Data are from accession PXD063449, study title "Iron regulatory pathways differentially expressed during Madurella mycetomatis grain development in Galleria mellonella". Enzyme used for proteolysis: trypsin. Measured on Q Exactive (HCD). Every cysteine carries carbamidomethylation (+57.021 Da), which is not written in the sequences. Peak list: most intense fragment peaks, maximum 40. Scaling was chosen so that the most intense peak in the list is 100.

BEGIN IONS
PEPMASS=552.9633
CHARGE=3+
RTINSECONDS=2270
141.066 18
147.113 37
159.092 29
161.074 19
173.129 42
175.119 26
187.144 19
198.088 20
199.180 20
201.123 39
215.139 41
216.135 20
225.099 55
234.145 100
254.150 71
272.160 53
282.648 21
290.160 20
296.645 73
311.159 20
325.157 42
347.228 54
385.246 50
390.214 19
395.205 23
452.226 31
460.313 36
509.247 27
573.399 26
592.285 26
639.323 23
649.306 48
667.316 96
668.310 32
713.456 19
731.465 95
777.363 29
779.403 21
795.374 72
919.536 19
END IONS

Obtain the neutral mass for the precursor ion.
1655.868 Da [(m/z − 1.00728) × 3].

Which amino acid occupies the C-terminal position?
K = lysine.

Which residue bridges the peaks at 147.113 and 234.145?
They sit 87.032 apart, and that matches serine (S) (residue mass 87.032).

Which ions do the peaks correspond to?
y2 at 234.145; b8 at 667.316; y7 at 731.465; b7-H2O^2+ at 296.645; b10 at 795.374; int GTL-H2O at 254.150; b2 at 225.099; y3 at 347.228; int GTL at 272.160; int GTLL at 385.246; b8-H2O at 649.306; b8-H2O^2+ at 325.157; int SL-CO at 173.129; int TL at 215.139; int SL at 201.123; y1 at 147.113; y4 at 460.313; b5 at 452.226; b10-H2O at 777.363; b6 at 509.247; y5 at 573.399; b7-H2O at 592.285; a8 at 639.323; b4 at 395.205; y2-H2O at 216.135; int TL-CO at 187.144; y7-H2O at 713.456; y9 at 919.536

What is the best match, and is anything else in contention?
HSLGGGTGAGMGTLLISK (0.99)

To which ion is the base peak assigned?
m/z 234.145 = y2; the last 2 residues (SK), charge 1+.

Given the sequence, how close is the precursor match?
Calculated m/z 552.9628 implies an error of +1.0 ppm.